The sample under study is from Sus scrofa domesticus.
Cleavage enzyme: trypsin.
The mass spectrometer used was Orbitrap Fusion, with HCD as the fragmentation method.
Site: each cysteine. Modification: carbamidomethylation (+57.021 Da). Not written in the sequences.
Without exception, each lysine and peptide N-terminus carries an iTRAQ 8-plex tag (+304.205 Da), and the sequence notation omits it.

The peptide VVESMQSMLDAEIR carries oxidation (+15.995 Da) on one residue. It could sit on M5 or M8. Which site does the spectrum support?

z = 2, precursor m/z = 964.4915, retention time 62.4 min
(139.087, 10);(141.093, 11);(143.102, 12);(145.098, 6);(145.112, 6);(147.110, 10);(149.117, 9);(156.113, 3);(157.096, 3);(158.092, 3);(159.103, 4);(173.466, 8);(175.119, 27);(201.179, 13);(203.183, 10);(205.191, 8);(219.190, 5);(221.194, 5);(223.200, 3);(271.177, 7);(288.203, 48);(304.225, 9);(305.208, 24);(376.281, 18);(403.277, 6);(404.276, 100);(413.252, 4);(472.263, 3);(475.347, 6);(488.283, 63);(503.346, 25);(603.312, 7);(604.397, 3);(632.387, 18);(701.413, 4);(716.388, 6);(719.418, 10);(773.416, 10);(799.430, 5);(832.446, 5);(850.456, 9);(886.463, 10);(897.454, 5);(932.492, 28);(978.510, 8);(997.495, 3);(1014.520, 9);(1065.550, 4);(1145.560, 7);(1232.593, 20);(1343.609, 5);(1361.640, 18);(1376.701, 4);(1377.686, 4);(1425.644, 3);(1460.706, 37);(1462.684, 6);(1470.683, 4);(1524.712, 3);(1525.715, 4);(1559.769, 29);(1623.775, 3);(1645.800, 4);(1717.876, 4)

There is a fit between b5 at 850.456, b6 at 978.510 and b7 at 1065.550 and M8, and none between b5 at 850.456, b6 at 978.510 and b7 at 1065.550 and M5. The position is M8, as in VVESMQSM[+15.9949]LDAEIR.

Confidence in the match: near certain
Interpreted peaks: y1 (175.12), y2 (288.20), y4 (488.28), y5 (603.31), y6 (716.39), y12 (1425.64), y13 (1524.71), b1 (404.28), b2 (503.35), b3 (632.39), b4 (719.42), b5 (850.46), b6 (978.51), b7 (1065.55), y1-NH3 (158.09), y2-NH3 (271.18), y7-CH4SO (799.43), y8-CH4SO (886.46), y9-CH4SO (1014.52), y10-CH4SO (1145.56), y11-CH4SO (1232.59), b4-H2O (701.41), b5-H2O (832.45), b10-CH4SO (1376.70), b12-NH3 (1623.78), a1 (376.28), a2 (475.35), a3 (604.40), precursor-CH4SO^2+ (932.49), y13 isotope (1525.72)